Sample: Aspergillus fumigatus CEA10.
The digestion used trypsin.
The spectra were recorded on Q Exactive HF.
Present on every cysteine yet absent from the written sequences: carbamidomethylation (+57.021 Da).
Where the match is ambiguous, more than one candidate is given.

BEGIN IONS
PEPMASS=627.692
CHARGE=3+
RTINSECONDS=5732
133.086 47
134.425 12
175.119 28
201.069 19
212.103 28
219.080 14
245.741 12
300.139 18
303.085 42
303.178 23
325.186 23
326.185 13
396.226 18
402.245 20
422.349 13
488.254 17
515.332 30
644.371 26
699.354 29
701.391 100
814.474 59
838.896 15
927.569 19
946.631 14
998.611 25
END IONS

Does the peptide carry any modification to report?
No, there is none to report.

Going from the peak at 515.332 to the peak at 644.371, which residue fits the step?
The spacing comes out at 129.039. That corresponds to glutamate (E), residue mass 129.043.

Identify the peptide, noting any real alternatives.
  MSVVAPNLAALIGEIVGAR, probability 0.99

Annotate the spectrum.
y1 175.119, y3 303.178, y4 402.245, y5 515.332, y6 644.371, y7 701.391, y8 814.474, y9 927.569, y10 998.611, b2 219.080, b5 488.254, b7 699.354, b2-H2O 201.069, b3-H2O 300.139, int. PN 212.103, int. PNL 325.186, int. APNL 396.226

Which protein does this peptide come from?
Nucleolar protein 56 (NOP56, A0A229XR94), residues 296 to 314.

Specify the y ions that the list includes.
y1, y3, y4, y5, y6, y7, y8, y9 and y10.